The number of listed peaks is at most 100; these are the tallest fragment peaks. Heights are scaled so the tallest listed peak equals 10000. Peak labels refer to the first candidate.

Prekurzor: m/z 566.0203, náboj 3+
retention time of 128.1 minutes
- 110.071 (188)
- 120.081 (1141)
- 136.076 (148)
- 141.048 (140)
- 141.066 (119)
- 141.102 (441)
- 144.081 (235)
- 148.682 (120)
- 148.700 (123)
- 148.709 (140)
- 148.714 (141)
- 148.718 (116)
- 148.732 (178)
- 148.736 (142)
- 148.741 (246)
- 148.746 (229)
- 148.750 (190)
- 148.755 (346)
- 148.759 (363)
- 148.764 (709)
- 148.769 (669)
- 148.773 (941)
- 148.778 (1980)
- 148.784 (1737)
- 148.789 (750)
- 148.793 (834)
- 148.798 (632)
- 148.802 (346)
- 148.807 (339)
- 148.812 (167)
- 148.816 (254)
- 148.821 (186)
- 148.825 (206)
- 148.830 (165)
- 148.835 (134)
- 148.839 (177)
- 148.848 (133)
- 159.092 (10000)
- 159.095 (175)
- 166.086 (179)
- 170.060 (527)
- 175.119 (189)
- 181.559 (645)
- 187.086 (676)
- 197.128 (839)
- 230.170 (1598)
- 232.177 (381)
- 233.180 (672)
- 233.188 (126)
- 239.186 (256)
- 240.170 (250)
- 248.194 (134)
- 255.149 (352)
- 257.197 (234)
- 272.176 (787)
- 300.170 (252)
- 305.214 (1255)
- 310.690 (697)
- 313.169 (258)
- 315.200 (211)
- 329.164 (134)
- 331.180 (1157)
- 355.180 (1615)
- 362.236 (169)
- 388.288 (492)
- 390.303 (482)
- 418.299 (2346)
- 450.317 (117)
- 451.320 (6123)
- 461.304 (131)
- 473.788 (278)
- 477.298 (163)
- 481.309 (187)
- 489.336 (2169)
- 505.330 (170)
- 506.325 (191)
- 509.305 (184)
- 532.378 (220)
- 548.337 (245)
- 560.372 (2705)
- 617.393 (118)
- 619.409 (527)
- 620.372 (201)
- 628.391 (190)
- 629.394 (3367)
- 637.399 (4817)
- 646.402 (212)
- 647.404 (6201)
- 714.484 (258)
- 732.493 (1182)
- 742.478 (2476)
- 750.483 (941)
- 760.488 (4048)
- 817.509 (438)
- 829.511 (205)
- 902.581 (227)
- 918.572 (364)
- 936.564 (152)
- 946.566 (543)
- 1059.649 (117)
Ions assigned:
451.320  y1+ +K(tmtpro)
637.399  y2+ +W
750.483  y3+ +L
936.564  y4+ +W
418.299  b1+ +(tmtpro)-L
489.336  b2+ +A
560.372  b3+ +A
647.404  b4+ +S
760.488  b5+ +L
946.566  b6+ +W
1059.649  b7+ +L
620.372  y2-NH3+
310.690  y2-NH3++
629.394  b4-H2O+
742.478  b5-H2O+
390.303  a1+
532.378  a3+
619.409  a4+
732.493  a5+
918.572  a6+
272.176  int. LW-CO
300.170  int. LW
159.092  imm. W
305.214  tag ion
Likeliest peptide: (tmtpro)-LAASLWLWK(tmtpro) (confidence 99%)
PTMs: a TMTpro tag on the N-terminus and a TMTpro tag on K9; Mass error: +1.3 ppm; Species: Homo sapiens; Precursor neutral mass: 1695.039 Da; Stretches of unproven order: none

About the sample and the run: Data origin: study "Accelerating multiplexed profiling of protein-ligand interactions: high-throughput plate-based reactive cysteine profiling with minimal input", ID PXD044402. The sample analysed here came from Homo sapiens. Recorded for this sample: strain: HEK293T; material: cell lysate; extract: DBIA-labelled cysteine peptides, streptavidin enrichment. Digestion: trypsin. Acquired on Orbitrap Eclipse with HCD.